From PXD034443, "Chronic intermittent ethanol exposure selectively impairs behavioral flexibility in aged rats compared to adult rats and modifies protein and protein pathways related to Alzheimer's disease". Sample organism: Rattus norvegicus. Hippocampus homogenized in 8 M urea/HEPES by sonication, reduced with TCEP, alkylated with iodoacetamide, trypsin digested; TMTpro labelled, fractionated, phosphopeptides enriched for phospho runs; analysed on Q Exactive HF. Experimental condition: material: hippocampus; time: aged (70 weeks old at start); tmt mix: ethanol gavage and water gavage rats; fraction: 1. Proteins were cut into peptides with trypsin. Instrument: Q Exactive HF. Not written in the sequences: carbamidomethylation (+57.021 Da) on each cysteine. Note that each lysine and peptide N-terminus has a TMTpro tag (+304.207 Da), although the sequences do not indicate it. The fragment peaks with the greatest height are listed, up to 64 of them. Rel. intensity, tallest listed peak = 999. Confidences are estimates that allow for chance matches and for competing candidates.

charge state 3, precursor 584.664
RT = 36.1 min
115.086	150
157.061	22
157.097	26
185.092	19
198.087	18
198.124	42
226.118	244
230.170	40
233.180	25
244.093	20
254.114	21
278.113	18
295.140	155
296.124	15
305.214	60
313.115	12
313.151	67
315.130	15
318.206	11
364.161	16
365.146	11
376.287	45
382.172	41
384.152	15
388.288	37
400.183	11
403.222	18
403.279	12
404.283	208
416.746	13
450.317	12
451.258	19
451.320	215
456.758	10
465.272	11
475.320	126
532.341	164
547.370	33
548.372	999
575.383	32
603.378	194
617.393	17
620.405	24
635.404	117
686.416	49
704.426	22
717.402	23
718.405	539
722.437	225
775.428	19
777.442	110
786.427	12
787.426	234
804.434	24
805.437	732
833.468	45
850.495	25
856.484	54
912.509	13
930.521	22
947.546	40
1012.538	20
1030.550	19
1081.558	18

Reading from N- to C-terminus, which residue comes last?
K, that is, lysine.

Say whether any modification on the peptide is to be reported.
No, nothing to report.

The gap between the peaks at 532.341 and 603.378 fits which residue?
The spacing of 71.037 matches alanine (A), whose residue mass is 71.037.

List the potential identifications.
VAGADSPQSSPK (0.99)

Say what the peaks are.
157.097 int. SP-CO, 185.092 int. SP, 198.124 int. PQ-CO, 226.118 int. PQ, 244.093 int. GAD, 295.140 int. SPQ-H2O, 305.214 tag ion, 313.151 int. SPQ, 315.130 int. AGAD, 318.206 y3 2+, 376.287 a1, 400.183 int. SPQS, 404.283 b1, 416.746 y5-H2O 2+, 451.320 y1, 465.272 y6-H2O 2+, 475.320 b2, 532.341 b3, 548.372 y2, 575.383 a4, 603.378 b4, 617.393 y3-H2O, 635.404 y3, 704.426 y4-H2O, 718.405 b5, 722.437 y4, 777.442 a6, 787.426 b6-H2O, 805.437 b6, 833.468 y5-NH3, 850.495 y5, 930.521 y6-NH3, 947.546 y6, 1012.538 b8-H2O, 1030.550 b8

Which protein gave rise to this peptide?
Isoleucine--tRNA ligase, mitochondrial (Iars2, A0A0G2K261), residues 45 to 56 (not unique: other genes encoding it, 1).

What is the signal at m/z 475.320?
At m/z 475.320 the ion is b2, which denotes the first 2 residues (VA), charge 1+.

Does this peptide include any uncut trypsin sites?
None present.

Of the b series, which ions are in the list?
b1, b2, b3, b4, b5, b6 and b8.